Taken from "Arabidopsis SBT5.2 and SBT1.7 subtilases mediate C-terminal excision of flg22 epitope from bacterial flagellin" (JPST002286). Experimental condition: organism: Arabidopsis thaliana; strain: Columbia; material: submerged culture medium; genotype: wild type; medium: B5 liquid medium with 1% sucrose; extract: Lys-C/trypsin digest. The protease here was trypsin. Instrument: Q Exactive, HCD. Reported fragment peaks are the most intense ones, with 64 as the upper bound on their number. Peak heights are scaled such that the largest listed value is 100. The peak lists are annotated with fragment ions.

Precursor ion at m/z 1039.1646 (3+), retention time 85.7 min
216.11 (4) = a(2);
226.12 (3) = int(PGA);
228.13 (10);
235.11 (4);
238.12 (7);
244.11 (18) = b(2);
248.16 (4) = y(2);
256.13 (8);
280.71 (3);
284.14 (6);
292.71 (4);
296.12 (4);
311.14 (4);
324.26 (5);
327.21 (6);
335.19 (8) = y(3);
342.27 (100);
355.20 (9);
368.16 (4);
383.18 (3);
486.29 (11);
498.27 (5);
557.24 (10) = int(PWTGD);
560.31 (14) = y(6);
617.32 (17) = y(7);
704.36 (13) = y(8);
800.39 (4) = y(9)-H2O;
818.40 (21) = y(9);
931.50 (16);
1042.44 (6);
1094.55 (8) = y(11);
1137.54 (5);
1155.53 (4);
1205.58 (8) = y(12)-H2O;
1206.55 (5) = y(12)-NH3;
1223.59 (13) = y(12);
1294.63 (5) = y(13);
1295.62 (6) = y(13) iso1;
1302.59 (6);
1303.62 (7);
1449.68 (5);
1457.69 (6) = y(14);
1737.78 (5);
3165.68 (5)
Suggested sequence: GWLPWTGDTAPDTIFYAEYLNSGPGASTK - fairly high
Mods: none
Chemical formula: C144H203N33O45
Precursor error: +3.5 ppm